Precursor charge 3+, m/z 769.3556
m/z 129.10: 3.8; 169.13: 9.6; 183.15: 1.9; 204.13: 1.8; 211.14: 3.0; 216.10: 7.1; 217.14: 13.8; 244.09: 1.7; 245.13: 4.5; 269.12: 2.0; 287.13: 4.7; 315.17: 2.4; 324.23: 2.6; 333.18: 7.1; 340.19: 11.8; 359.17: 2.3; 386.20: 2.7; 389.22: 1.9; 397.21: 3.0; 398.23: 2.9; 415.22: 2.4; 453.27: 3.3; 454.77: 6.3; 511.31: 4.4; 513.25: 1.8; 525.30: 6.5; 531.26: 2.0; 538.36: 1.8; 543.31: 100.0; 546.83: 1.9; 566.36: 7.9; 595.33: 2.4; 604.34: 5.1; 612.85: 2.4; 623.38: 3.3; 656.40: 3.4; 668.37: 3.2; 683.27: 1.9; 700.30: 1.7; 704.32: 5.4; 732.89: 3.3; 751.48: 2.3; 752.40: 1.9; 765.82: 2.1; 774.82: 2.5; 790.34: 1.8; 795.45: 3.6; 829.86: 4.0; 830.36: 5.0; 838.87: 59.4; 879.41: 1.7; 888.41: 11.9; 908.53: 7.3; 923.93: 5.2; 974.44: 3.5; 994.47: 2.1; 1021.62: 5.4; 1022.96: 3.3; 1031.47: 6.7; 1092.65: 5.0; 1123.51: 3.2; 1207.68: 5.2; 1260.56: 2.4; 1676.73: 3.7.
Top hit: LMNTAVPGDFHEETSRDQMK, probability 0.99
Mods: none | Elemental formula: C96H152N28O34S2 | Precursor mass error: -0.8 ppm | Cleavages seen: 10 of 19 | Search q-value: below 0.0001 | Source protein: Sulfatase-modifying factor enzyme-like domain-containing protein (Amuc_1788, B2UMQ0) | Neutral mass: 2305.045 Da | Stretches of unproven order: L1-M2, G8-D9, E13-K20
Assigned peaks: y1-H2O (129.10), a2 (217.14), b2 (245.13), NTA-H2O internal (269.12), NTA internal (287.13), b3 (359.17), NTAV internal (386.20), b5-H2O (513.25), b5 (531.26), y11^2 (704.32), y13^2 (790.34), y14-H2O^2 (829.86), y14-NH3^2 (830.36), y14^2 (838.87), y15-H2O^2 (879.41), y15^2 (888.41), y16^2 (923.93), y17^2 (974.44), y8 (994.47), y18-NH3^2 (1022.96), y18^2 (1031.47), y9 (1123.51), y10 (1260.56), y14 (1676.73)

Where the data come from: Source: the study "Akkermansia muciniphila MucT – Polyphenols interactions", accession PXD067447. The sample was obtained from Akkermansia muciniphila ATCC BAA-835. Sample conditions: strain: MucT (ATCC BAA-835); material: cells; medium: basal medium; treatment: vehicle control; time: 21 h. Cleaved with trypsin. For these measurements the instrument was Orbitrap Exploris 480 and fragmentation was done by HCD.